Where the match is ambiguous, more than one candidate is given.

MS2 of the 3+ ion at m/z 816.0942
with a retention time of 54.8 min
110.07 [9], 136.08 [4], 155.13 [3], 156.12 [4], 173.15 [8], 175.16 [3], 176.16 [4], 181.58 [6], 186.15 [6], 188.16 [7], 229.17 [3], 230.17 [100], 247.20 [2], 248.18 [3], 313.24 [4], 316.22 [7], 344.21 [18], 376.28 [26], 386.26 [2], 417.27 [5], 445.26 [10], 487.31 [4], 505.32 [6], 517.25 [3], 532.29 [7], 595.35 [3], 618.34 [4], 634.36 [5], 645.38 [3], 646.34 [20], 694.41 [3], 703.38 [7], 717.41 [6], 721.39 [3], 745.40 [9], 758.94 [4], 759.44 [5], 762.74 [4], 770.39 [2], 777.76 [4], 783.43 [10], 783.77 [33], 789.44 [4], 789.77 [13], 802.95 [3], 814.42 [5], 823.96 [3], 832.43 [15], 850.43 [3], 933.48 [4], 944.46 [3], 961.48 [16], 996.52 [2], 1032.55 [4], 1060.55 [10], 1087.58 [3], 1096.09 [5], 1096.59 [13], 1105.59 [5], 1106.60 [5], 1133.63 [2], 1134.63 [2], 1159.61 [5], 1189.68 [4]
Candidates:
1. [+229.1629]-NTSNVSEVVK[+229.1629]ES[+79.9663]EEK[+229.1629]	99%
Theoretical neutral mass: 2445.2609 Da | Explained intensity: 63% | Bond coverage: 13 of 14 | Source protein: Protein phosphatase PPM4, putative (PF3D7_1249300, Q8I4U1) | Protein positions: 374-388
Peak labels: 230.17 = intact tag, 376.28 = y1, 646.34 = b4, 344.21 = b1, 961.48 = b7, 832.43 = b6, 1060.55 = b8, 445.26 = b2, 783.43 = parent-98^3, 745.40 = b5, 532.29 = b3, 703.38 = y4-98, 316.22 = a1, 717.41 = a5, 505.32 = y2, 634.36 = y3, 417.27 = a2, 1159.61 = b9, 814.42 = b6-18, 759.44 = b10^2 13C, 1189.68 = y6-98, 487.31 = y2-18, 618.34 = a4, 1032.55 = a8, 933.48 = a7, 758.94 = b10^2, 595.35 = y6-98^2, 694.41 = y8-98^2

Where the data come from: Sampled organism(s): Plasmodium falciparum 3D7. Conditions of this sample: strain: 3D7 DiCre PP7-HA:loxP; material: schizonts (saponin-lysed parasite pellet); medium: RPMI 1640 with Albumax II in human erythrocytes; extract: SMOAC phosphopeptide enrichment, basic reversed-phase fractionation; tmt channels: vehicle (DMSO) vs rapamycin-induced PP7 disruption, 5 each; fraction: fraction 4. Enzymatic digestion was performed using trypsin. For these measurements the instrument was Orbitrap Eclipse and fragmentation was done by HCD.